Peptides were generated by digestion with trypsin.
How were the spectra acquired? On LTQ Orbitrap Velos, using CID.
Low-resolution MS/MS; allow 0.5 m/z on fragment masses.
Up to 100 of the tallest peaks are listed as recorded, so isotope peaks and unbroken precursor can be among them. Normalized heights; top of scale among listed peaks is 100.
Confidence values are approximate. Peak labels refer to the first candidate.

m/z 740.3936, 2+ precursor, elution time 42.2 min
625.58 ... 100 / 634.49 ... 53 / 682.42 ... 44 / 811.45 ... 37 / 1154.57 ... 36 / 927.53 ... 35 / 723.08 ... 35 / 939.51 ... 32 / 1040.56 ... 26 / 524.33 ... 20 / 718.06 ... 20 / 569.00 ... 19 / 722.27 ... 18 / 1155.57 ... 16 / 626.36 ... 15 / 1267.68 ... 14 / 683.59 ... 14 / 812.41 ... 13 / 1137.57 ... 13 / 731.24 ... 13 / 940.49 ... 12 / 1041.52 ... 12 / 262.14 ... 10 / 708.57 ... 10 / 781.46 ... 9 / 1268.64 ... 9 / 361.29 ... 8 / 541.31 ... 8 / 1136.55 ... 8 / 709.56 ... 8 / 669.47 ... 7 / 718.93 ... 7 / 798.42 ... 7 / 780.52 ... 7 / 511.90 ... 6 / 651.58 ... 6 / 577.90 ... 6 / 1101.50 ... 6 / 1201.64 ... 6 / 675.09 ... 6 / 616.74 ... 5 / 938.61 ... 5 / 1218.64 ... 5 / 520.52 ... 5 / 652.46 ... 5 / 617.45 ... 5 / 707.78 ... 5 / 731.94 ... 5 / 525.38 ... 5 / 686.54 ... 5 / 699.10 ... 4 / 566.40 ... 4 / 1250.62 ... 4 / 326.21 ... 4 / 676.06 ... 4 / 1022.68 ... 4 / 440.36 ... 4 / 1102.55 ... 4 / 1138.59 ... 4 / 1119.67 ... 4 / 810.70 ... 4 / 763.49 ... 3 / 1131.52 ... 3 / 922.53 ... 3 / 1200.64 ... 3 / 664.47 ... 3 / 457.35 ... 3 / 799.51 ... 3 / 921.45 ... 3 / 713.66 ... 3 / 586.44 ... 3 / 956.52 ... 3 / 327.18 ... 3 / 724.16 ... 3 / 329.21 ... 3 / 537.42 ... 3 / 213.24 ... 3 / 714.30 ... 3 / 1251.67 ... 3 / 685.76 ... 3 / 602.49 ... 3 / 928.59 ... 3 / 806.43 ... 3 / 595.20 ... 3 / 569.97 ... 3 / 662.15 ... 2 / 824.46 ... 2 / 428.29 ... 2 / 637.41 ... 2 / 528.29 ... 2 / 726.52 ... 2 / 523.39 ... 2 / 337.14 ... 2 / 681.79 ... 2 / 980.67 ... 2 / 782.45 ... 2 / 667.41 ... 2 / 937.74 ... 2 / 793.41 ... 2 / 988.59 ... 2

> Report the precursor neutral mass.
1478.773 Da; that is (m/z − 1.00728) times 2.

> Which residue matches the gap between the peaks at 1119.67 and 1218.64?
Delta = 98.97; match: valine (V) (residue mass 99.07).

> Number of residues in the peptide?
Residue count: 13.

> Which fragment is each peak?
- 213.24: b2
- 262.14: y2
- 326.21: b3
- 361.29: y3
- 440.36: b4
- 523.39: b5-H2O
- 524.33: y4 or b5-NH3
- 541.31: b5
- 569.00: y10-H2O^2
- 625.58: y5 or y11-H2O^2
- 634.49: y11^2
- 664.47: y6-H2O
- 669.47: b6
- 682.42: y6
- 683.59: y6 iso1
- 731.24: parent-H2O^2
- 780.52: b7-H2O
- 781.46: b7-NH3
- 782.45: b7-NH3 iso1
- 793.41: y7-H2O
- 798.42: b7
- 799.51: b7 iso1
- 811.45: y7
- 812.41: y7 iso1
- 921.45: y8-H2O
- 922.53: y8-NH3
- 938.61: b9-H2O
- 939.51: y8
- 940.49: y8 iso1
- 956.52: b9
- 1040.56: y9
- 1041.52: y9 iso1
- 1119.67: b10
- 1136.55: y10-H2O
- 1137.57: y10-NH3
- 1138.59: y10-NH3 iso1
- 1154.57: y10
- 1155.57: y10 iso1
- 1200.64: b11-H2O
- 1201.64: b11-NH3
- 1218.64: b11
- 1250.62: y11-NH3
- 1251.67: y11-NH3 iso1
- 1267.68: y11
- 1268.64: y11 iso1

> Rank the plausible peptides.
LVINTQEGTYVSR [99%]

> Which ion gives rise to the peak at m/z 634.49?
That's y11^2 at m/z 634.49, in other words the last 11 residues (INTQEGTYVSR), charge 2+.